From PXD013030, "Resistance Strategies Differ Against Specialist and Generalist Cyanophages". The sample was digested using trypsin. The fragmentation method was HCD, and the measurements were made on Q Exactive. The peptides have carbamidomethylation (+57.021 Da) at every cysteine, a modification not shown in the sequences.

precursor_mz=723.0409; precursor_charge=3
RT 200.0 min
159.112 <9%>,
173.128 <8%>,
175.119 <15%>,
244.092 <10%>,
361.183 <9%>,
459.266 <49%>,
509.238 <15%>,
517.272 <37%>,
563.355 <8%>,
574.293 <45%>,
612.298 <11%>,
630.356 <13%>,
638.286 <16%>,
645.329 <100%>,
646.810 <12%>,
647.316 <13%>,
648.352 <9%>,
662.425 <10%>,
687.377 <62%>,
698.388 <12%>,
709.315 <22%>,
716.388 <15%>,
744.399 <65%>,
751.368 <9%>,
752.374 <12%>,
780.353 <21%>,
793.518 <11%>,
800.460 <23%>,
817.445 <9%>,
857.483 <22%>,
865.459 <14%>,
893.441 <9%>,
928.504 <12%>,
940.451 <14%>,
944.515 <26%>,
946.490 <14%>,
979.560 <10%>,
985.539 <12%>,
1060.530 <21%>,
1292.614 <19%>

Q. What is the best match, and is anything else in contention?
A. TPFLGTVTENYSLVADGGIGR (high, 99%)

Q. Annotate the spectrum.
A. 175.119: y1, 574.293: y6, 645.329: y7, 744.399: y8, 857.483: y9, 944.515: y10, 817.445: b8, 946.490: b9, 1060.530: b10, 698.388: b7-H2O, 1292.614: b12-H2O, 244.092: internal-EN

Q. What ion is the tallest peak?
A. The signal at m/z 645.329 is annotated y7: the last 7 residues (ADGGIGR), charge 1+.